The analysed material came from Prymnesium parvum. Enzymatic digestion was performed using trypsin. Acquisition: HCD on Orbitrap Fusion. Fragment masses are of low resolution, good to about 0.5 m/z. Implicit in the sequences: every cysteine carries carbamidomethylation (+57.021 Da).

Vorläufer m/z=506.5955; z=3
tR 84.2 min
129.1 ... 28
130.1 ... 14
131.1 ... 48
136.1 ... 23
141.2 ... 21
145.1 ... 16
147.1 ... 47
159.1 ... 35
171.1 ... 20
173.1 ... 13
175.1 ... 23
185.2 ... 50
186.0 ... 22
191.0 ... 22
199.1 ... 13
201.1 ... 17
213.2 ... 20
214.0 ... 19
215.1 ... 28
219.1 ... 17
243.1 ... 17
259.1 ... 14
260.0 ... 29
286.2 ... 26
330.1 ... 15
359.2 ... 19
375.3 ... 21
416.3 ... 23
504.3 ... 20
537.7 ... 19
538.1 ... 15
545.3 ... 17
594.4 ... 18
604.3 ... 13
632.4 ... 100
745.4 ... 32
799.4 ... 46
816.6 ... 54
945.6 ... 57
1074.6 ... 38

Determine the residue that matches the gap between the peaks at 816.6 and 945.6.
The residue mass of glutamate (E) is 129.0, which matches the gap of 129.0.

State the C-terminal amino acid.
The residue is lysine (K).

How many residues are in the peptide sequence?
The peptide is 14 residues long.

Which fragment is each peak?
147.1 -> y1 +K, 416.3 -> y3 +LR, 632.4 -> y5 +SE, 745.4 -> y6 +I, 816.6 -> y7 +A, 945.6 -> y8 +E, 1074.6 -> y9 +E, 537.7 -> y9^2, 359.2 -> y9^3, 594.4 -> y10^2 +L, 159.1 -> b2 +AS, 129.1 -> y1-18, 286.2 -> y2-17, 141.2 -> b2-18, 131.1 -> a2, 545.3 -> y4 or a6

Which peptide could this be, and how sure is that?
  ASGDLEEAISELRK	confident, 99%

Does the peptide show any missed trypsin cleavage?
missed=1; after R13.

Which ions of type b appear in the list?
b2.